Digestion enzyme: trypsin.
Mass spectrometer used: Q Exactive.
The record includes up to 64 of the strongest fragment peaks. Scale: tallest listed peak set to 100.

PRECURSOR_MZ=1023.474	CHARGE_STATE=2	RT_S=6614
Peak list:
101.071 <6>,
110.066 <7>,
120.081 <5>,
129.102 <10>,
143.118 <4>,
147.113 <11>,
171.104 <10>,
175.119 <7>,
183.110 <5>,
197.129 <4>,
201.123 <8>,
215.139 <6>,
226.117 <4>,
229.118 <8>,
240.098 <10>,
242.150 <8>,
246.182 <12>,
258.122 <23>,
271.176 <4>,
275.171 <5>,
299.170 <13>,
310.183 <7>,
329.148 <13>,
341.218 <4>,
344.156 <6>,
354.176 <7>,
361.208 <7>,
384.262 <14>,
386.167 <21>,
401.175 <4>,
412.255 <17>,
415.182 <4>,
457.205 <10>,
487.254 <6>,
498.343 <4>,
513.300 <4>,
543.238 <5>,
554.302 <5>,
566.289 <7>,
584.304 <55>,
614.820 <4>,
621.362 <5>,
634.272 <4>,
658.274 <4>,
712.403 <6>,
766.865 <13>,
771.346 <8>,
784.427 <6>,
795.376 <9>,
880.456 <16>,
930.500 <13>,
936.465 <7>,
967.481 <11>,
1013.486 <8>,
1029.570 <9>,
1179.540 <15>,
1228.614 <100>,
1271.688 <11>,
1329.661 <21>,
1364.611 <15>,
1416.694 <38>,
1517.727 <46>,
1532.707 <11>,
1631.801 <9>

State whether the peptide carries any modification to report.
Yes, it bears acetylation on the N-terminus.

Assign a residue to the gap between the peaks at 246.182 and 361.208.
The gap equals 115.026 and corresponds to aspartate (D), which has a residue mass of 115.027.

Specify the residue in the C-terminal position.
K, lysine.

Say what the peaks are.
101.071 -> Imm-Q, 120.081 -> Imm-F, 129.102 -> y1-H2O, 147.113 -> y1, 226.117 -> AGP internal, 240.098 -> b3-H2O, 246.182 -> y2, 329.148 -> b4, 354.176 -> PAGQ internal, 361.208 -> y3, 386.167 -> b5, 457.205 -> b6, 621.362 -> y5, 766.865 -> y15(2+), 795.376 -> y16(2+), 936.465 -> y8, 1179.540 -> y11, 1532.707 -> y15

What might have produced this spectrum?
[Acetyl]-ASGAGAGPAGQGGEADELFDVK
Chance of being right: 99%

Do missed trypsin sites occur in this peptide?
No, none.